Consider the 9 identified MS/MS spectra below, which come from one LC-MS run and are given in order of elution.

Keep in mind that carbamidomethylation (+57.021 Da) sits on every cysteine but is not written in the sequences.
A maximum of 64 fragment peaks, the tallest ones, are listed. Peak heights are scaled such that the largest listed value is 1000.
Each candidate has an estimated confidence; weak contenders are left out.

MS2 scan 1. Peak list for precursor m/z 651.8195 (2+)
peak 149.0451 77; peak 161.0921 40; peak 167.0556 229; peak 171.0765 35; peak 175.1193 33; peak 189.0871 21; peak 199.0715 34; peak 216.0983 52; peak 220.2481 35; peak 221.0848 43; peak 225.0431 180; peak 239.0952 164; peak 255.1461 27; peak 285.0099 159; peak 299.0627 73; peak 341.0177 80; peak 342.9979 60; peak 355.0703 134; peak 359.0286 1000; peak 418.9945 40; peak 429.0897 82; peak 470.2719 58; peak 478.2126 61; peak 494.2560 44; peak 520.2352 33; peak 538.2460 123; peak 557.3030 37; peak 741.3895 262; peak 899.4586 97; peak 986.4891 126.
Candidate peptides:
1) TSQSGTPSSPTPR, very high, 99%
Calculated monoisotopic mass: 1301.6212 Da; Backbone bonds with an ion: 7 of 12; Measured neutral mass: 1301.624 Da
Annotation:
- 741.3895: y7
- 986.4891: y10
- 899.4586: y9
- 470.2719: y4
- 161.0921: a2
- 557.3030: y5
- 171.0765: b2-H2O
- 175.1193: y1
- 255.1461: y2-NH3
- 189.0871: b2

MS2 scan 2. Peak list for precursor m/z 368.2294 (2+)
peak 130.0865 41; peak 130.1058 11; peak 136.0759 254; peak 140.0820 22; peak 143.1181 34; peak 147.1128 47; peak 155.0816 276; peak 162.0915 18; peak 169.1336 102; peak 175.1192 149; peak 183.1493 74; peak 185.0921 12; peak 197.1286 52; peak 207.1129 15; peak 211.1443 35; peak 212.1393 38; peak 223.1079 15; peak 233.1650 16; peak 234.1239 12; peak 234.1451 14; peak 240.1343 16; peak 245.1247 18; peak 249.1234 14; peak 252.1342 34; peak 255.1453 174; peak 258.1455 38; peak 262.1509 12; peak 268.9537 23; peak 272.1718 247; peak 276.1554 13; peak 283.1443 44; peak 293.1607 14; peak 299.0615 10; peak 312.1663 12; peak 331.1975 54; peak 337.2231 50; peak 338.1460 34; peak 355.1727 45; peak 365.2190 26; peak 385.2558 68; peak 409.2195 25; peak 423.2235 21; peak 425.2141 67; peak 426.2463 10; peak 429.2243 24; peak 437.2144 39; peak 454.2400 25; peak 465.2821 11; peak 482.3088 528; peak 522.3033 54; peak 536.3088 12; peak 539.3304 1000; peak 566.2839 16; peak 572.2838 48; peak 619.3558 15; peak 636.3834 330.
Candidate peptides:
1) VPGPLPR, very high, 99%
Calculated monoisotopic mass: 734.4439 Da; Backbone bonds with an ion: 6 of 6; Measured neutral mass: 734.444 Da
Annotation:
- 539.3304: y5
- 482.3088: y4
- 636.3834: y6
- 155.0816: int(PG)
- 272.1718: y2
- 255.1453: y2-NH3
- 175.1192: y1
- 169.1336: a2
- 183.1493: int(PL-CO)
- 385.2558: y3
- 522.3033: y5-NH3
- 197.1286: b2
- 211.1443: int(PL)
- 252.1342: int(PGP)
- 365.2190: int(PGPL)
- 619.3558: y6-NH3
- 465.2821: y4-NH3

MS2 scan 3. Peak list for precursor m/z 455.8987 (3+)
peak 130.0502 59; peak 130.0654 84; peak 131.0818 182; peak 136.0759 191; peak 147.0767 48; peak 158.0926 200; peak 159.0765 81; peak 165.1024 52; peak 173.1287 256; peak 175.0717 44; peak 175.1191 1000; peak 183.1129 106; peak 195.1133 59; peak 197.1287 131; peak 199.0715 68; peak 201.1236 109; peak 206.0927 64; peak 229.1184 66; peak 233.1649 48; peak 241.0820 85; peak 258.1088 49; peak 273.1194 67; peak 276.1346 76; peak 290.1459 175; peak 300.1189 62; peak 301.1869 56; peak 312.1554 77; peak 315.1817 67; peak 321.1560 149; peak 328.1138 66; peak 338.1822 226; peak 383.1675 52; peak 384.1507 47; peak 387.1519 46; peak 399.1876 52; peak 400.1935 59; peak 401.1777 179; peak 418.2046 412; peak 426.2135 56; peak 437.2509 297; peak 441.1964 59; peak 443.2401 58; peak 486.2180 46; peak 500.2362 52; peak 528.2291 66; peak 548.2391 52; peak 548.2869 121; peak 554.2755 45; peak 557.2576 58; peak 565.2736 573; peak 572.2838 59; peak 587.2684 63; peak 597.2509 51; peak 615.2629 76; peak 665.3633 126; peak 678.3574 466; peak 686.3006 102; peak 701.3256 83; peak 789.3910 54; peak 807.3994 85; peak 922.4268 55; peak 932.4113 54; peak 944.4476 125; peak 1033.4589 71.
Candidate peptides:
1) KWQEEVEVYR, very high, 99%
Calculated monoisotopic mass: 1364.6725 Da; Backbone bonds with an ion: 7 of 9; Measured neutral mass: 1364.674 Da
Annotation:
- 175.1191: y1
- 437.2509: y3
- 338.1822: y2
- 158.0926: b2++
- 136.0759: imm Y
- 321.1560: y2-NH3
- 665.3633: y5
- 548.2869: y4-H2O
- 701.3256: b5
- 315.1817: b2
- 572.2838: b4
- 443.2401: b3
- 426.2135: b3-NH3
- 387.1519: int(QEE)
- 486.2180: int(QEEV)
- 554.2755: b4-H2O

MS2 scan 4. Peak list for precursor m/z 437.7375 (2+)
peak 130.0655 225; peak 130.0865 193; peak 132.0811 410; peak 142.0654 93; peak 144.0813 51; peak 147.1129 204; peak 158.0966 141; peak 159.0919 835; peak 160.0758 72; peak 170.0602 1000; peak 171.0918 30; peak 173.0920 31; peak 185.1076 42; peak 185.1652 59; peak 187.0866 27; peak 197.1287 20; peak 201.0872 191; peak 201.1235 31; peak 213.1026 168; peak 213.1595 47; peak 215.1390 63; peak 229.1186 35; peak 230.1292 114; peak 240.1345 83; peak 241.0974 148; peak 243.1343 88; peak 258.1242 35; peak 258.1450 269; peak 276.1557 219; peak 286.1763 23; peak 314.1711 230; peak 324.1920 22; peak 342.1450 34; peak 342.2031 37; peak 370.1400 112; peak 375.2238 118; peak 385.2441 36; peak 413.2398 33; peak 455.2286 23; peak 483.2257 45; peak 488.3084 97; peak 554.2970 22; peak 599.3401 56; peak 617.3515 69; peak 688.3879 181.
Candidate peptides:
1) WAELVEK, very high, 99%
Calculated monoisotopic mass: 873.4596 Da; Backbone bonds with an ion: 6 of 6; Measured neutral mass: 873.460 Da
Annotation:
- 159.0919: imm W
- 258.1450: y2-H2O
- 314.1711: int(AEL)
- 276.1557: y2
- 147.1129: y1
- 130.0865: y1-NH3
- 688.3879: y6
- 375.2238: y3
- 230.1292: a2
- 488.3084: y4
- 617.3515: y5
- 599.3401: y5-H2O
- 342.2031: int(ELV)
- 258.1242: b2
- 413.2398: int(AELV)
- 324.1920: int(ELV-H2O)

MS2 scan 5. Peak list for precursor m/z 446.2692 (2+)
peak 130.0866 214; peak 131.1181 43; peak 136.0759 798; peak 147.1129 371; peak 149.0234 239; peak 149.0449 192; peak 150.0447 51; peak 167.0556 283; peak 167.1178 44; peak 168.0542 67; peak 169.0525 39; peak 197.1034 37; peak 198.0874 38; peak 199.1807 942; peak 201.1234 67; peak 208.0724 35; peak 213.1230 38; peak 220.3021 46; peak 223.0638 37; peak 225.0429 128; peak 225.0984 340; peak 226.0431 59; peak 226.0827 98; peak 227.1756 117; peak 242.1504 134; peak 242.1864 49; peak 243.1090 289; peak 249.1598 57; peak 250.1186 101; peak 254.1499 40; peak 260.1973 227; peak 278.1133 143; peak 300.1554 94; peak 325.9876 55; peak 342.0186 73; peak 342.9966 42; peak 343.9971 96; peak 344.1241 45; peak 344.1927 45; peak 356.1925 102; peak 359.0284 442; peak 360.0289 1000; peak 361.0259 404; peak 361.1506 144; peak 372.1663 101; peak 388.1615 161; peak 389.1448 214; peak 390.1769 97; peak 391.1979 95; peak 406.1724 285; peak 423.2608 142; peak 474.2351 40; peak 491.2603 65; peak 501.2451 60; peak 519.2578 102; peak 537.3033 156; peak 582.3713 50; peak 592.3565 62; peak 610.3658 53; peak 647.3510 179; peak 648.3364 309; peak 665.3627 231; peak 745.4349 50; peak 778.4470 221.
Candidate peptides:
1) LLQNYLK, very high, 99%
Calculated monoisotopic mass: 890.5226 Da; Backbone bonds with an ion: 6 of 6; Measured neutral mass: 890.524 Da
Annotation:
- 199.1807: a2
- 136.0759: imm Y
- 147.1129: y1
- 648.3364: y5-NH3
- 406.1724: int(QNY)
- 665.3627: y5
- 260.1973: y2
- 778.4470: y6
- 130.0866: y1-NH3
- 537.3033: y4
- 423.2608: y3
- 227.1756: b2
- 356.1925: int(LQN)
- 519.2578: int(LQNY)
- 391.1979: int(NYL)
- 242.1864: y2-H2O

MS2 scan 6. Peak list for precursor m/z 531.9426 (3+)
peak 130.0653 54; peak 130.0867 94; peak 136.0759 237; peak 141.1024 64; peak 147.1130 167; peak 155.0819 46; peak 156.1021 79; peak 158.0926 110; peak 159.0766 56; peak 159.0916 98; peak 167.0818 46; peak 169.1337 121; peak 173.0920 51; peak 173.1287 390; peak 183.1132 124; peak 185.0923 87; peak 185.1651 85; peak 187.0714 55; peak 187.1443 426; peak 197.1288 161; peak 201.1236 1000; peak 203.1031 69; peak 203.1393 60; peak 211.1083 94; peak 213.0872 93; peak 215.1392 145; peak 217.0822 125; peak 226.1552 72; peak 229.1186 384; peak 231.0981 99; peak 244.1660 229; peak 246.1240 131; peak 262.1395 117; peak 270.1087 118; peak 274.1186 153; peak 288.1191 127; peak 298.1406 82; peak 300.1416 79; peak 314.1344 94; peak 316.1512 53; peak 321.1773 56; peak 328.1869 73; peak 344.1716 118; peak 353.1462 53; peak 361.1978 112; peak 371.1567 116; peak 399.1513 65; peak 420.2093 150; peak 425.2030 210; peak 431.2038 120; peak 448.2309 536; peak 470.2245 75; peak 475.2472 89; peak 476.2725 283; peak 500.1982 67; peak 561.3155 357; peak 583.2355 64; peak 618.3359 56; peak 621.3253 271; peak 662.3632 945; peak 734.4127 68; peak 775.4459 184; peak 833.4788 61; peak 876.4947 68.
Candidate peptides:
1) VTDATETTITISWR, very high, 99%
Calculated monoisotopic mass: 1592.8046 Da; Backbone bonds with an ion: 8 of 13; Measured neutral mass: 1592.806 Da
Annotation:
- 201.1236: b2
- 662.3632: y5
- 448.2309: y3
- 187.1443: int(TI-CO)
- 173.1287: a2
- 561.3155: y4
- 775.4459: y6
- 197.1288: int(TI-H2O)
- 274.1186: int(SW)
- 215.1392: int(TI)
- 246.1240: int(SW-CO)
- 288.1191: int(TDA)
- 217.0822: int(TD)
- 183.1132: b2-H2O
- 431.2038: y3-NH3
- 344.1716: y2-NH3
- 270.1087: int(TDA-H2O)
- 361.1978: y2
- 158.0926: y1-NH3
- 231.0981: int(TE)
- 159.0916: imm W
- 213.0872: int(TE-H2O)
- 185.0923: int(TT-H2O)
- 298.1406: b3-H2O
- 470.2245: b5-H2O
- 203.1031: int(TT)
- 876.4947: y7
- 159.0766: int(DA-CO)
- 187.0714: int(DA)
- 316.1512: b3
- 173.0920: int(AT)
- 155.0819: int(AT-H2O)

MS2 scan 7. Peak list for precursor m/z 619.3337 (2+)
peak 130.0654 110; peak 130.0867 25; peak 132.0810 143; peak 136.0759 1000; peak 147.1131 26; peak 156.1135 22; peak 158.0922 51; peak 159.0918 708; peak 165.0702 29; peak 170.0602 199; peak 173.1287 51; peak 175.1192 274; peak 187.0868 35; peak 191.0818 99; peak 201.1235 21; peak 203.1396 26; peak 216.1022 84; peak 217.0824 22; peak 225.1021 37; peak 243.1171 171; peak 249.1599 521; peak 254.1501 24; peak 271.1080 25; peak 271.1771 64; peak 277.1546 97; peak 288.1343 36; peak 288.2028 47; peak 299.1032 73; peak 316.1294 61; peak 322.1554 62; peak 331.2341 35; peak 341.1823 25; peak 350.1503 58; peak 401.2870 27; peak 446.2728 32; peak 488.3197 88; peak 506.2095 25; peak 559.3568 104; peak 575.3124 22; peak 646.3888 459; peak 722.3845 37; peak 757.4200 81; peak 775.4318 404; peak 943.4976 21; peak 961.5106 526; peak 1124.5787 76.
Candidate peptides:
1) IYWESASLLR, very high, 99%
Calculated monoisotopic mass: 1236.6503 Da; Backbone bonds with an ion: 9 of 9; Measured neutral mass: 1236.653 Da
Annotation:
- 136.0759: imm Y
- 159.0918: imm W
- 961.5106: y8
- 249.1599: a2
- 646.3888: y6
- 775.4318: y7
- 175.1192: y1
- 559.3568: y5
- 277.1546: b2
- 488.3197: y4
- 757.4200: y7-H2O
- 1124.5787: y9
- 271.1771: y2-NH3
- 322.1554: int(YW-CO)
- 316.1294: int(WE)
- 350.1503: int(YW)
- 158.0922: y1-NH3
- 173.1287: int(SL-CO)
- 288.2028: y2
- 288.1343: int(WE-CO)
- 401.2870: y3
- 217.0824: int(ES)
- 201.1235: int(SL)
- 943.4976: y8-H2O

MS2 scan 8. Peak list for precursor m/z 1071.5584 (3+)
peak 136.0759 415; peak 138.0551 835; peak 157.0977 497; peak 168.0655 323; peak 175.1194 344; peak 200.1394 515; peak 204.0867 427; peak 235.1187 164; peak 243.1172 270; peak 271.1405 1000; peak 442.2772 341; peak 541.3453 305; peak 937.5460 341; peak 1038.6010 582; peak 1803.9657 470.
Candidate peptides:
1) GVNIGGAGSYIYEKPSAEGPQVTGPIEVPVAR, high, 90%
Calculated monoisotopic mass: 3211.6513 Da; Backbone bonds with an ion: 8 of 31; Measured neutral mass: 3211.653 Da
Annotation:
- 271.1405: b3
- 1038.6010: y10
- 157.0977: b2
- 1803.9657: y18
- 136.0759: imm Y
- 175.1194: y1
- 442.2772: y4
- 937.5460: y9
- 541.3453: y5

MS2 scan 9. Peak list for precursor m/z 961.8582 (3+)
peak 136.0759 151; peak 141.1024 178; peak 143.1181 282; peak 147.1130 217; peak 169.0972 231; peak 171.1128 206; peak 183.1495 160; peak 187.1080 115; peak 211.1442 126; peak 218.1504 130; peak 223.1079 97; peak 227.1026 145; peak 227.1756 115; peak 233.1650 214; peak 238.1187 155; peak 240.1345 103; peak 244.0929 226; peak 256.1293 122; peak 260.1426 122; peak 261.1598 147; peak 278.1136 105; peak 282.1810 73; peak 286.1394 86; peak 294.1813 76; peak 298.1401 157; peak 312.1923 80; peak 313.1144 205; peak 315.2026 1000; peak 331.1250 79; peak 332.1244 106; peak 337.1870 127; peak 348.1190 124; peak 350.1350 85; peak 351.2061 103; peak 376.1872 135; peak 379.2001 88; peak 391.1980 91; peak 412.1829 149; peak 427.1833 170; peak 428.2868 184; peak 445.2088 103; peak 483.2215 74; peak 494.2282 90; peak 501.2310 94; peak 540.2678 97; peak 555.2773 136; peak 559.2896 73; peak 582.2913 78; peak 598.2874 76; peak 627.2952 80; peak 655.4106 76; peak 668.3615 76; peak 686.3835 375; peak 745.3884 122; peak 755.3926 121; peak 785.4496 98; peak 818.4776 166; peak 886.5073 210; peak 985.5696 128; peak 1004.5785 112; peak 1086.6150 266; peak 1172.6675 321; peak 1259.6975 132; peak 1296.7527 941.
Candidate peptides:
1) AVDQSVLLMKPEAELSPASVYNLLPAK, high, 90%
Calculated monoisotopic mass: 2882.5463 Da; Backbone bonds with an ion: 12 of 26; Measured neutral mass: 2882.553 Da
Annotation:
- 315.2026: y3
- 1172.6675: y11
- 143.1181: a2
- 147.1130: y1
- 171.1128: b2
- 313.1144: int(DQS-H2O)
- 428.2868: y4
- 427.1833: int(PEAE)
- 818.4776: y7
- 298.1401: int(PEA)
- 238.1187: int(SPA-H2O)
- 136.0759: imm Y
- 1259.6975: y12
- 218.1504: y2
- 256.1293: int(SPA)
- 1004.5785: y9
- 540.2678: int(PEAEL)
- 501.2310: b5
- 391.1980: int(YNL)
- 286.1394: b3
- 627.2952: int(PEAELS)
- 331.1250: int(DQS)
- 582.2913: b6-H2O
- 655.4106: y6
- 483.2215: b5-H2O
- 282.1810: int(LPA)
Probably co-isolated: LFDSYPITVTVPEVVSR, 2+, precursor 961.52. Ions: b2 261.1598, b3 376.1872, y6 686.3835, y7 785.4496, y9 985.5696, y10 1086.6150, y12 1296.7527

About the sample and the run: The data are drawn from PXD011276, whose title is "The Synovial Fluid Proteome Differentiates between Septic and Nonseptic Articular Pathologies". The biological material was derived from Equus caballus. Sample conditions: material: synovial fluid; health: healthy; collection: post mortem, abattoir; extract: ProteoMiner low-abundance protein enrichment, on-bead tryptic digest. Digested with trypsin. Analysis was carried out on Q Exactive.